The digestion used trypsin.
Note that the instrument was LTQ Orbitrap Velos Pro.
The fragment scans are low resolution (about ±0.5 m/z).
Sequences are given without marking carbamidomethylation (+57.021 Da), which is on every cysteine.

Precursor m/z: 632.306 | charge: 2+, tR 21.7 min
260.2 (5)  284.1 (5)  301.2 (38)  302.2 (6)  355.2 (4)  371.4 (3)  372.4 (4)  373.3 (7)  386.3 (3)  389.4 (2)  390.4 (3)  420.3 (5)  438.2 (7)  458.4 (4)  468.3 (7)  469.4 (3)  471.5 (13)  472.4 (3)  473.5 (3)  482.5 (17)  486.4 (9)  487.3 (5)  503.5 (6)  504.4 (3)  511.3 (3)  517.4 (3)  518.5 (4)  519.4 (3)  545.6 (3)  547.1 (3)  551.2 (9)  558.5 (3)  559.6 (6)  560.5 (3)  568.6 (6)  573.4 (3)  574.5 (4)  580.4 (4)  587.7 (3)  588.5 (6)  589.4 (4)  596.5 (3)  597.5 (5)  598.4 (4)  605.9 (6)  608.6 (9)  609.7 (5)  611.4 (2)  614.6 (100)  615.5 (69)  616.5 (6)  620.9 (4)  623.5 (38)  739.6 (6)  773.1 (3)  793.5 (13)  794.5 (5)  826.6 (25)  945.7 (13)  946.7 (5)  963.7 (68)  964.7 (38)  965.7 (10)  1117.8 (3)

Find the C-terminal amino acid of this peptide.
Lysine [K].

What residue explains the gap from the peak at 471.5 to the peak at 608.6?
The match is histidine (H): gap 137.1, residue mass 137.1.

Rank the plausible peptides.
1. YHHSMHPGGLK [99%]

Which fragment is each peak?
471.5 y5, 608.6 y6, 739.6 y7, 826.6 y8, 963.7 y9, 482.5 y9++, 551.2 y10++, 301.2 b2, 793.5 b6, 945.7 y9-H2O, 420.3 b3-H2O, 623.5 parent-H2O++, 472.4 y5 isotope, 609.7 y6 isotope, 794.5 b6 isotope, 946.7 y9-H2O isotope, 964.7 y9 isotope

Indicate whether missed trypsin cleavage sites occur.
The peptide contains none.